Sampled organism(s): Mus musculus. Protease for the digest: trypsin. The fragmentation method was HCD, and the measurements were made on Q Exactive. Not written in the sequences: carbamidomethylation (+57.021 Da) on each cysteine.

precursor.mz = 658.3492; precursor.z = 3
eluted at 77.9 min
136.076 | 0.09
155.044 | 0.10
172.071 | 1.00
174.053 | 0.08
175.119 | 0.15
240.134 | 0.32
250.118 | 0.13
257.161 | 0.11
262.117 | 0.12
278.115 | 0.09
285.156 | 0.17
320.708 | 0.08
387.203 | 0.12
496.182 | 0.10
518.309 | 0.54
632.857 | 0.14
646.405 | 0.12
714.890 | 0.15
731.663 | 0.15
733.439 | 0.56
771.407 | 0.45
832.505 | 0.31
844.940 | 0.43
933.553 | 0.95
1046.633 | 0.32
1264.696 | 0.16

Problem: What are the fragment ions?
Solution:
ion	m/z
y(1) +R	175.12
y(4) +PVF	518.31
y(5) +K	646.41
y(6) +S	733.44
y(7) +V	832.51
y(8) +T	933.55
y(9) +I	1046.63
y(10) +W[+31.9898]	1264.70
y(10)²⁺	632.86
y(12)²⁺ +NY	771.41
y(13)²⁺ +F	844.94
b(2) +GN	172.07
b(3) +I	285.16
b(2)-NH3	155.04
a(3)	257.16
internal NY-CO	250.12
internal FN	262.12
internal NY	278.12
internal NYW[+31.9898]	496.18
immonium Y	136.08

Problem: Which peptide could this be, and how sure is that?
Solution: GNIFNYW[+31.9898]ITVSKPVFR (90%)

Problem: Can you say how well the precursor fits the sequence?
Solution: theoretical_mz=658.3475; error=+2.6 ppm.